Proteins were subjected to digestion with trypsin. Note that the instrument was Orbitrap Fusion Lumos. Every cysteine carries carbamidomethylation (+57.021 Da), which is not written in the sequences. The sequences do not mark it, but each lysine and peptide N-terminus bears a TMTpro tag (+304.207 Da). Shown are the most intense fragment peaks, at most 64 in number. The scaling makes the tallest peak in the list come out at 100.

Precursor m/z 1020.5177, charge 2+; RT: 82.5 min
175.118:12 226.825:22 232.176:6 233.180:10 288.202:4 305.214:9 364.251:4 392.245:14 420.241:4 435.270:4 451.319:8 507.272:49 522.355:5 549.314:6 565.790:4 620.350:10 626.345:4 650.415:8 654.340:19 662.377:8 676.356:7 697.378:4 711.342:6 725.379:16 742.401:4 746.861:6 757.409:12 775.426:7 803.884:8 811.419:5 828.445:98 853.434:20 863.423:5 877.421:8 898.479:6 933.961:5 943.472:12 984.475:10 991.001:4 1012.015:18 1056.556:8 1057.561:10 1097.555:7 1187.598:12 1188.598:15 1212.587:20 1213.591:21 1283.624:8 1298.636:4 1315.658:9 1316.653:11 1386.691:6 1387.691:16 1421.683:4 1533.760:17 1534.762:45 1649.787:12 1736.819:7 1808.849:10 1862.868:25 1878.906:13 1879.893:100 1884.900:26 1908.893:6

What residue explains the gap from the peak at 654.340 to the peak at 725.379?
They sit 71.039 apart, and that matches alanine (A) (residue mass 71.037).

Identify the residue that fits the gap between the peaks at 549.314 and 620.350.
Observed 71.036, residue mass 71.037, matched to alanine (A).

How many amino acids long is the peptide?
A total of 15 residues.

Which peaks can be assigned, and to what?
175.118 is y1; 288.202 is y2; 305.214 is cleaved tag; 364.251 is a1; 392.245 is b1; 435.270 is y3; 507.272 is b2; 549.314 is y4; 620.350 is y5; 626.345 is a3; 654.340 is b3; 697.378 is a4; 725.379 is b4; 757.409 is y6; 811.419 is y7-NH3; 828.445 is y7; 853.434 is b5; 943.472 is y8; 984.475 is b6; 1056.556 is y9; 1097.555 is b7; 1187.598 is y10; 1188.598 is y10 iso1; 1212.587 is b8; 1213.591 is b8 iso1; 1283.624 is b9; 1298.636 is y11-NH3; 1315.658 is y11; 1316.653 is y11 iso1; 1386.691 is y12; 1533.760 is y13

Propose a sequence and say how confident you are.
SDFAQMLDAHANFLR (almost certain, 99%)

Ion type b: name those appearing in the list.
b1, b2, b3, b4, b5, b6, b7, b8 and b9.

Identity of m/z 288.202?
The m/z 288.202 peak is y2, meaning the last 2 residues (LR), charge 1+.